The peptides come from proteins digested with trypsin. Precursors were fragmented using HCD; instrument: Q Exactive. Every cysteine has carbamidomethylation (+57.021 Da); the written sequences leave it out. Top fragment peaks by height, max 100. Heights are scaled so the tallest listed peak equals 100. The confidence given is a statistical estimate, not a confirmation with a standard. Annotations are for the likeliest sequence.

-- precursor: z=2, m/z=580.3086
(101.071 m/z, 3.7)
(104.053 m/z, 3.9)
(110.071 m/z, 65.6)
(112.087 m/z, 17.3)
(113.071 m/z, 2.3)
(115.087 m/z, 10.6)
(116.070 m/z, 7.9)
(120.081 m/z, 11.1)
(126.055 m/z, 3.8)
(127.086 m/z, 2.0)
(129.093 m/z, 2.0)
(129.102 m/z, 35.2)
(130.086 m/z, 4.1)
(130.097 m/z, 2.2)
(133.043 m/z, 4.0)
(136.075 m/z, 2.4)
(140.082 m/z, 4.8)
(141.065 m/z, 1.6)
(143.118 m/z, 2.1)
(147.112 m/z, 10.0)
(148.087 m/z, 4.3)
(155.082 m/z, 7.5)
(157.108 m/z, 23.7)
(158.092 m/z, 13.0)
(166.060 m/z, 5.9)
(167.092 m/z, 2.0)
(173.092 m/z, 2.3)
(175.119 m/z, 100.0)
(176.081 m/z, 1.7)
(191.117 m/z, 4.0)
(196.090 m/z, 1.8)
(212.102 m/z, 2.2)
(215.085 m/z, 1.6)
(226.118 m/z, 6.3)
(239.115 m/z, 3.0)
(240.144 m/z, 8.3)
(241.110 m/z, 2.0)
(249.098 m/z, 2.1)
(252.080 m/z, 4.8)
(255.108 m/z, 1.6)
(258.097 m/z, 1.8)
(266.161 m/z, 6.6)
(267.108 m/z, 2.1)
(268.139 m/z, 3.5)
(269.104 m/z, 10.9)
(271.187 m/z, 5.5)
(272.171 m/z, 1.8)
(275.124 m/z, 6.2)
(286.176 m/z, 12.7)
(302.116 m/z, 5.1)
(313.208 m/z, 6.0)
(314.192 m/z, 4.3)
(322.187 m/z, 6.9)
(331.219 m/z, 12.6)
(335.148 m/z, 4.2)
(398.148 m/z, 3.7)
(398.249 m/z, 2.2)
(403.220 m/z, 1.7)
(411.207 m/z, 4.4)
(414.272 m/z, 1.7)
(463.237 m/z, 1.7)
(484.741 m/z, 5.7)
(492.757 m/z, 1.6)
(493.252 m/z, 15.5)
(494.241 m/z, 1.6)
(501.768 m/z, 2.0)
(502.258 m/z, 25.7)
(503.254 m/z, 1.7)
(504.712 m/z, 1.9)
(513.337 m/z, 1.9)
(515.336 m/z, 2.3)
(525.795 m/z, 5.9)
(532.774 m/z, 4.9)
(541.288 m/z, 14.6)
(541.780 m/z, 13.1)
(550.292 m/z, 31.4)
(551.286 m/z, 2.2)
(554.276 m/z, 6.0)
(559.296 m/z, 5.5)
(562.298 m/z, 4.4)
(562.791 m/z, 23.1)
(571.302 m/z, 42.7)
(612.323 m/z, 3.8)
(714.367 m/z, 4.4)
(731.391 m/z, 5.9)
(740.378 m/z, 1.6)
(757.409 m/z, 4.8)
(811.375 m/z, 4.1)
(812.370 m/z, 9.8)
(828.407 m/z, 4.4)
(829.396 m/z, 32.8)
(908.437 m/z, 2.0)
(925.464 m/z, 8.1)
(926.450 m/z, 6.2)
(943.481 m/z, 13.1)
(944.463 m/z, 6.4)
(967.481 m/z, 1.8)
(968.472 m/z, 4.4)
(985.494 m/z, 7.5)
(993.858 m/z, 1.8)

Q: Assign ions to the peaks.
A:
101.071 → Imm-Q
112.087 → Imm-R-17
133.043 → Imm-C(cam)
157.108 → y(1)-18
158.092 → y(1)-17
175.119 → y(1)
268.139 → b(2)-17
313.208 → y(2)-18
314.192 → y(2)-17
331.219 → y(2)
398.249 → b(3)
484.741 → b(8)-17(2+)
493.252 → b(8)(2+)
502.258 → y(8)(2+)
571.302 → prec-18(2+)
714.367 → b(6)
812.370 → b(7)-17
829.396 → b(7)
967.481 → b(8)-18
968.472 → b(8)-17
985.494 → b(8)

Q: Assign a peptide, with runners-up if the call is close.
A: RQICVGDRR (0.99)

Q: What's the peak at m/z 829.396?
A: Peak at m/z 829.396, assigned b(7): the first 7 residues (RQICVGD), charge 1+.

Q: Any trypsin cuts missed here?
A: 2 missed: after R1 and R8.

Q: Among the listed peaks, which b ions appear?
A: b3, b6, b7 and b8.

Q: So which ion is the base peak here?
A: The peak at m/z 175.119 is assigned to y(1), which represents the last residue (R), charge 1+.